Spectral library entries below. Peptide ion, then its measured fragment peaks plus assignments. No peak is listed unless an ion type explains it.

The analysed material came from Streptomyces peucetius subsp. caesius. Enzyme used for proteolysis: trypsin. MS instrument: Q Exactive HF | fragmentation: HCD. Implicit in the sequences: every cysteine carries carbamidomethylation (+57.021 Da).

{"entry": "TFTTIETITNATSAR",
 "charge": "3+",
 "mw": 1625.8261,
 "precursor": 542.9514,
 "msms": [[120.081,730,"imm(F)"],[131.082,70,"SA-CO internal"],[158.093,154,"y1-NH3"],[159.077,82,"SA internal"],[173.093,45,"AT internal"],[175.120,412,"y1"],[185.092,154,"TT-H2O internal"],[186.089,46,"NA internal"],[187.145,313,"TI-CO internal"],[197.129,86,"TI-H2O internal"],[203.103,75,"TT internal"],[213.088,109,"ET-H2O internal"],[215.140,190,"TI internal"],[216.099,114,"TN internal"],[221.129,999,"a2"],[231.096,40,"ET internal"],[243.136,61,"IE internal"],[246.157,75,"y2"],[249.124,280,"b2"],[287.136,59,"TNA internal"],[326.172,64,"TIE-H2O internal"],[332.160,112,"b3-H2O"],[333.191,216,"y3"],[344.182,59,"TIE internal"],[433.206,179,"b4-H2O"],[434.236,477,"y4"],[505.272,400,"y5"],[546.289,190,"b5-H2O"],[602.290,129,"y6-NH3"],[619.316,489,"y6"],[675.333,189,"b6-H2O"],[693.348,47,"b6"],[702.362,89,"y7-H2O"],[703.342,179,"y7-NH3"],[720.362,720,"y7"],[776.381,83,"b7-H2O"],[816.430,39,"y8-NH3"],[833.446,87,"y8"],[917.480,62,"y9-NH3"],[934.492,80,"y9"],[1063.541,111,"y10"]]}
Probability correct: 99%